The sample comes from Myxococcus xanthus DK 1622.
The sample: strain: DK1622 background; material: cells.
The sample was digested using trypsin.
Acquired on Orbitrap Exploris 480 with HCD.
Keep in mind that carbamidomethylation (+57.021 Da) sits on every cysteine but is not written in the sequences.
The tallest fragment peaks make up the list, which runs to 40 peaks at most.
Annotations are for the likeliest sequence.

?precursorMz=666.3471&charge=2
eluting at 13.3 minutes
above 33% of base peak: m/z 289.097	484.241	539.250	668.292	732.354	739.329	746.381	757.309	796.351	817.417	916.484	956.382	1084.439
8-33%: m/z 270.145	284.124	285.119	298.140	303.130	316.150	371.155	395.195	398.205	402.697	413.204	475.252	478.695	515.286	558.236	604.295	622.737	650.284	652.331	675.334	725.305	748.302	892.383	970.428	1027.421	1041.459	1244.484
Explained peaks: 746.38 is y7; 817.42 is y8; 916.48 is y9; 303.13 is b4; 515.29 is b6; 285.12 is b4-H2O; 398.21 is b5-H2O
Possible identities:
- SGASIVAGGDVDRK	90%
Modified residues: none
Intensity explained: 20%
Bonds covered: 4 of 13
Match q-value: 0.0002
Measured neutral mass: 1330.680 Da
Order not fixed by the main ion series: S1-S4, G8-K14